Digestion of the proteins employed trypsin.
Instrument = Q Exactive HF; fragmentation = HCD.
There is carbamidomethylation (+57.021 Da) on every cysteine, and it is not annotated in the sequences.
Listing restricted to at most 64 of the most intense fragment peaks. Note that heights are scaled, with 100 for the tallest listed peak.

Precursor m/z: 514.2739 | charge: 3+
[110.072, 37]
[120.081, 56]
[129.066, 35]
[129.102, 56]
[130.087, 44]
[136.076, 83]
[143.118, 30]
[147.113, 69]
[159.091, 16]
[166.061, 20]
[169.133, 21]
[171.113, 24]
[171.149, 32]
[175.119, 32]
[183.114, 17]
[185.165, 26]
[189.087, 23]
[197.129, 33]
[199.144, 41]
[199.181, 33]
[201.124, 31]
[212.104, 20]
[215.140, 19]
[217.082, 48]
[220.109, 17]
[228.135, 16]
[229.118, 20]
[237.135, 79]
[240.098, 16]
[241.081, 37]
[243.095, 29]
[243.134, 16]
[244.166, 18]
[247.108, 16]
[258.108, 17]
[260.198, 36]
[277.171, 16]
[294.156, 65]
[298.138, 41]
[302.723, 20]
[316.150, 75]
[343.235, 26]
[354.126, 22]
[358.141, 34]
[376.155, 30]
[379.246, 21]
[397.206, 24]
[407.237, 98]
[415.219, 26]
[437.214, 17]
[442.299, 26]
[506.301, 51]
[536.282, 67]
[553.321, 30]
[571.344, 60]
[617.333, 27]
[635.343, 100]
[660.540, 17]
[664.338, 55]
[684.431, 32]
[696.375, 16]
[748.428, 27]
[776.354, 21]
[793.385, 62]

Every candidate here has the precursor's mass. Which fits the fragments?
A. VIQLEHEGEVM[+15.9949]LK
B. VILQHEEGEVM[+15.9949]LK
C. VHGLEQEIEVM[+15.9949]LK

VHGLEQEIEVM[+15.9949]LK, option C.

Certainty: firm, 99%
Explained peaks: 110.072 Imm-H | 129.102 y1-H2O | 130.087 y1-NH3 | 147.113 y1 | 237.135 b2 | 260.198 y2 | 294.156 b3 | 343.235 y3-CH4SO | 358.141 EVM[+15.9949]-H2O internal | 376.155 EVM[+15.9949] internal | 379.246 a4 | 407.237 b4 | 437.214 HGLE internal | 442.299 y4-CH4SO | 506.301 y4 | 536.282 b5 | 571.344 y5-CH4SO | 617.333 y5-H2O | 635.343 y5 | 664.338 b6 | 684.431 y6-CH4SO | 748.428 y6 | 776.354 b7-NH3 | 793.385 b7